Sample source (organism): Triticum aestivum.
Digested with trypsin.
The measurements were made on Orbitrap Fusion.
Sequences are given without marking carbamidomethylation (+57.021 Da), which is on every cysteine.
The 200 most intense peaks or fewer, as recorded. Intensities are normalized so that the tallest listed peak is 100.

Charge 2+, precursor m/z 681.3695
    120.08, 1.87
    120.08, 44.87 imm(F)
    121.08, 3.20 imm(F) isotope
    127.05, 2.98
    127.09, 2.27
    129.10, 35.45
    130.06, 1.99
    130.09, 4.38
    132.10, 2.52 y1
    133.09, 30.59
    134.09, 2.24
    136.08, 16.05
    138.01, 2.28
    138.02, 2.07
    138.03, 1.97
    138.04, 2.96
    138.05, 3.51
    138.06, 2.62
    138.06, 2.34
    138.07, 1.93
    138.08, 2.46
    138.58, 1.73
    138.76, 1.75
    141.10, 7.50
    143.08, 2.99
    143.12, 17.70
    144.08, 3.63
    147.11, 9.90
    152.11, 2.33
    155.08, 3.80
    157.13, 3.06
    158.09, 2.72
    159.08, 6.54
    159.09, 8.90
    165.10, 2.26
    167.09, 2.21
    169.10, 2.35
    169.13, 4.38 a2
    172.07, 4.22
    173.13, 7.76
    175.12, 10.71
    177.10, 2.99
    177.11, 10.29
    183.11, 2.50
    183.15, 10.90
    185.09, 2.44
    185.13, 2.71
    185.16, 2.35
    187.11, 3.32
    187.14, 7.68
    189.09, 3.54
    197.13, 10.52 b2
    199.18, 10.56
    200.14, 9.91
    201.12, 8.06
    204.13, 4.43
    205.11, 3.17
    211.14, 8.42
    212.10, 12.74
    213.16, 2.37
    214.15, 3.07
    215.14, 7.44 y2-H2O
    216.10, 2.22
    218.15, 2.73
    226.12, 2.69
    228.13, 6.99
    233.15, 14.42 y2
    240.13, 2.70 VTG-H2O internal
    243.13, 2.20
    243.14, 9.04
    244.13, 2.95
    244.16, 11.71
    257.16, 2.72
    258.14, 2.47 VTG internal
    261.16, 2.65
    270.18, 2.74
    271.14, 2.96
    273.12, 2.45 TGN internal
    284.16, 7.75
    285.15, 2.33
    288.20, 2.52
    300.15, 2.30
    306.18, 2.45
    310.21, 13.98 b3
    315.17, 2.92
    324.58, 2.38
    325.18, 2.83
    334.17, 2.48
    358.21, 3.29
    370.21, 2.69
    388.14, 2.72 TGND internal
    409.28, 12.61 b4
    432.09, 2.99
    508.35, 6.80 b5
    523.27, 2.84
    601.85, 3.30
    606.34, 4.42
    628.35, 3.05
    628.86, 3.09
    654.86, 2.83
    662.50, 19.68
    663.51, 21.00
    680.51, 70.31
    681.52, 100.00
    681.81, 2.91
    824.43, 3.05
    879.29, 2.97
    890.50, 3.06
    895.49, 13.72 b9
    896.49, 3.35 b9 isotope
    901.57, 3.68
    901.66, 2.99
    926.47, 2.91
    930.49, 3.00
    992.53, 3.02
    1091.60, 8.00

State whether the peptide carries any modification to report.
No reportable modification.

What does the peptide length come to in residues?
Its length is 13 residues.

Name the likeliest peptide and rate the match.
#1 VPIVVTGNDFSTL - 0.99

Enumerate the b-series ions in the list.
b2, b3, b4, b5 and b9.

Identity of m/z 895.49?
The peak at m/z 895.49 is assigned to b9, which represents the first 9 residues (VPIVVTGND), charge 1+.

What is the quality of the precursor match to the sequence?
Against the calculated m/z of 681.3692, the error is +0.5 ppm.